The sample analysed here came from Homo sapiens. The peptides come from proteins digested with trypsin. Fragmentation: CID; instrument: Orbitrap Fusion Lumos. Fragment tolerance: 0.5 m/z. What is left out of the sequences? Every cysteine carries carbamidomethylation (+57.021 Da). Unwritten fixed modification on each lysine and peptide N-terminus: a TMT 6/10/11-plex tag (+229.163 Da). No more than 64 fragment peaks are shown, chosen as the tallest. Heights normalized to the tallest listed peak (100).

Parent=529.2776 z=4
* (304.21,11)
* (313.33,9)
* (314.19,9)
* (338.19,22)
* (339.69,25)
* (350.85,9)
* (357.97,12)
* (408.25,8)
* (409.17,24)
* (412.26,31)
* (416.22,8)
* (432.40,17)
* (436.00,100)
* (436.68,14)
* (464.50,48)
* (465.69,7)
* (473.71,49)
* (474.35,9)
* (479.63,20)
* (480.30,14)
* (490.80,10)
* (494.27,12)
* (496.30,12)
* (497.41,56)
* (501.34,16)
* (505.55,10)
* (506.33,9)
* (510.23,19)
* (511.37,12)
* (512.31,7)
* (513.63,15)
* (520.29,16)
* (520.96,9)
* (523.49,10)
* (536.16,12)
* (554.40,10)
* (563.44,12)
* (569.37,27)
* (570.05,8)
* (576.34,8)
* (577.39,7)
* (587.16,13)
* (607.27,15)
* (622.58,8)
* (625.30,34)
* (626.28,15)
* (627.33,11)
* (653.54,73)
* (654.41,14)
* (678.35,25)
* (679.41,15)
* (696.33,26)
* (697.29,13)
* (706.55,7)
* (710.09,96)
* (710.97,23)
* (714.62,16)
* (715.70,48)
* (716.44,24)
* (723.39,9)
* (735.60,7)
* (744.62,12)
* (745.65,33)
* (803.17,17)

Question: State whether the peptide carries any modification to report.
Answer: None to report.

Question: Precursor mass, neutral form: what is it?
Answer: It comes to 2113.081 Da, via (m/z − 1.00728) × 4.

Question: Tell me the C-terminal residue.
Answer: Arginine, written R.

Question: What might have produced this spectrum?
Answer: {"HEMPPHIYAIADTAYR": "99%"}

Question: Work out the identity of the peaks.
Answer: b3++ 314.19 | y2 338.19 | y3 409.17 | b8+++ 412.26 | b9+++ 436.00 | y12+++ 464.50 | b10+++ 473.71 | b2 496.30 | b11+++ 497.41 | y4 510.23 | y5-H2O 607.27 | y5 625.30 | y5 iso1 626.28 | b9++ 653.54 | y6-H2O 678.35 | y6 696.33 | y6 iso1 697.29 | b10++ 710.09 | y13-H2O++ 735.60 | y13++ 744.62 | b11++ 745.65 | b12++ 803.17

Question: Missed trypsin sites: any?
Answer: No missed sites.